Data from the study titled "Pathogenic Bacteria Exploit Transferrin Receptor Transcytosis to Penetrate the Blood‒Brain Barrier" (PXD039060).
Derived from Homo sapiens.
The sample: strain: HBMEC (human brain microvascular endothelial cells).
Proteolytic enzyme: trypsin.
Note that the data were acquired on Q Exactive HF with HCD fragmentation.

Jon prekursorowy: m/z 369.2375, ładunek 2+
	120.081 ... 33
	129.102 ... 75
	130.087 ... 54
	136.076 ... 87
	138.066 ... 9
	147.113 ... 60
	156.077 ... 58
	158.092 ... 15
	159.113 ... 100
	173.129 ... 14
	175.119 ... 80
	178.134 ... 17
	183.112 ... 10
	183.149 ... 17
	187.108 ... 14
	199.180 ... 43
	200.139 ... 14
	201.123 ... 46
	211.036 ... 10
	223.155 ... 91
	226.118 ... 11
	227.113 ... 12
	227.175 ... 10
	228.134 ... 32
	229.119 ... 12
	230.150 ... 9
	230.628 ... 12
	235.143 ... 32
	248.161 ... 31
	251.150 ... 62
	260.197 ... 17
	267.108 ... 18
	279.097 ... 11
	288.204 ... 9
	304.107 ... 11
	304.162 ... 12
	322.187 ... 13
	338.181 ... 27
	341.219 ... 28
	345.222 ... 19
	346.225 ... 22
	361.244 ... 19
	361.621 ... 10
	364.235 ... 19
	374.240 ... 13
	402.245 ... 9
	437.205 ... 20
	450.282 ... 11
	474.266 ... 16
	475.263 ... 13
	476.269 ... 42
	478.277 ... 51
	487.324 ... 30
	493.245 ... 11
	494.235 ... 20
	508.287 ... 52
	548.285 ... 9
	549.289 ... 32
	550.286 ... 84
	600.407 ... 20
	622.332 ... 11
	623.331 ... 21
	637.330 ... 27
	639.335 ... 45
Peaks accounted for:
y1: 147.113
y2: 260.197
y5: 487.324
y6: 600.407
b2: 251.150
b3: 322.187
b5: 478.277
y1-H2O: 129.102
y1-NH3: 130.087
a2: 223.155
a5: 450.282
int. AGV: 228.134
int. LAGV: 341.219
Putative peptide: HLAGVLK
Reliability: 95%
Molecular formula: C34H60N10O8; Monoisotopic mass: 736.4596 Da; Mass error: +1.2 ppm; Explained intensity: 29%; Bond coverage: 5 of 6; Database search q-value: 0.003; Precursor neutral mass: 736.460 Da; Order not fixed by the main ion series: G4-V5